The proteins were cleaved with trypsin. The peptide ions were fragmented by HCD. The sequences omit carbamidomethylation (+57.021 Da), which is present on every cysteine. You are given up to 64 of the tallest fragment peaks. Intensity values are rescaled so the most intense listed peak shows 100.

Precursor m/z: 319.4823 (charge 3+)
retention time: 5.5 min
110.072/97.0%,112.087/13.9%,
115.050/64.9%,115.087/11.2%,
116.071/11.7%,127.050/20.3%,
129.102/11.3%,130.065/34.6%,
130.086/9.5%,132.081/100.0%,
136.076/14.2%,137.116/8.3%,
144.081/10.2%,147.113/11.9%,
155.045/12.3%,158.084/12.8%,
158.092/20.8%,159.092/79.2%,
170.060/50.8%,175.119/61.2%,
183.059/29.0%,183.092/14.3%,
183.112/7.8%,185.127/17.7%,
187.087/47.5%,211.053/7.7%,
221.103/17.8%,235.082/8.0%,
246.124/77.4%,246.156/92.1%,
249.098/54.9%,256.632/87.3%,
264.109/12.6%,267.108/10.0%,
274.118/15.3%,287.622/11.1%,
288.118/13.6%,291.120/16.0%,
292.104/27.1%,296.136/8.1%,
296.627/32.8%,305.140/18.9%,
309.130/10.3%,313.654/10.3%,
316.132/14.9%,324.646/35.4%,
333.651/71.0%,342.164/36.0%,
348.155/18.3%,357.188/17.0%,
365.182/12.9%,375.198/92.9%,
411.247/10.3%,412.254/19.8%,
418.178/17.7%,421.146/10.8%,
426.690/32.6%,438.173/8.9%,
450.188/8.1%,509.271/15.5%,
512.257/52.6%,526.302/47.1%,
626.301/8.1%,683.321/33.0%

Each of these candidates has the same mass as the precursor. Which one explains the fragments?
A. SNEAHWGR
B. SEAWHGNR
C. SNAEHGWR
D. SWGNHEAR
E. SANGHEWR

D, namely SWGNHEAR. Number of matched b and y ions: 1 for A, 2 for B, 1 for C, 10 for D and 1 for E.

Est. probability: 99%
Fragment assignments: 110.072 (H immonium); 112.087 (R-NH3 immonium); 158.092 (y_1-NH3); 159.092 (W immonium); 175.119 (y_1); 246.124 (a_2); 246.156 (y_2); 249.098 (int HE-H2O); 256.632 (y_4++); 267.108 (int HE); 274.118 (b_2); 305.140 (y_5-NH3++); 309.130 (int GNH); 313.654 (y_5++); 333.651 (y_6-NH3++); 342.164 (y_6++); 357.188 (y_3-H2O); 375.198 (y_3); 426.690 (y_7-NH3++); 438.173 (int GNHE); 512.257 (y_4); 626.301 (y_5); 683.321 (y_6)